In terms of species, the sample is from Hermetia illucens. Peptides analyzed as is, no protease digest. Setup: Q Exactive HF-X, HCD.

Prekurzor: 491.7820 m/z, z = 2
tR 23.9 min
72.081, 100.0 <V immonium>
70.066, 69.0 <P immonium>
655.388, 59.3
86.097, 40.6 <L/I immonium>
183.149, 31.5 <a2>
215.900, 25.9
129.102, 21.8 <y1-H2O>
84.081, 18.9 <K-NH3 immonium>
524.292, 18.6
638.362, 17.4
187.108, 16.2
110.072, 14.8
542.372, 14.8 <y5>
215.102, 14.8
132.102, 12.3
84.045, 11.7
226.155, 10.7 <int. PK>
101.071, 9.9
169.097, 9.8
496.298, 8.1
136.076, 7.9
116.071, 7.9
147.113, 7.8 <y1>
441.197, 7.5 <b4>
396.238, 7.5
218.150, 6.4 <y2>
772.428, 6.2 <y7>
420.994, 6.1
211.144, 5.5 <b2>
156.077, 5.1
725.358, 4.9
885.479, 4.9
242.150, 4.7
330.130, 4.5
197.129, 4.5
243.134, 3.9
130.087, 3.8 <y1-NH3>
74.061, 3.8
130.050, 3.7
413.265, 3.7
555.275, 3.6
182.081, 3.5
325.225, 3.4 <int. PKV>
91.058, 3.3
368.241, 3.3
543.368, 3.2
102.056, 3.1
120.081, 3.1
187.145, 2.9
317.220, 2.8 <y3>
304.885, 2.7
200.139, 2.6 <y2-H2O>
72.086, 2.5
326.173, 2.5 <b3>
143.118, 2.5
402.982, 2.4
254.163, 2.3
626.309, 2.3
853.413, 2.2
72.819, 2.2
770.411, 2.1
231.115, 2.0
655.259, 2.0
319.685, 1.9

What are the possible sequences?
PLDDPKVAK (firm)

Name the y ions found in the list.
y1, y2, y3, y5 and y7.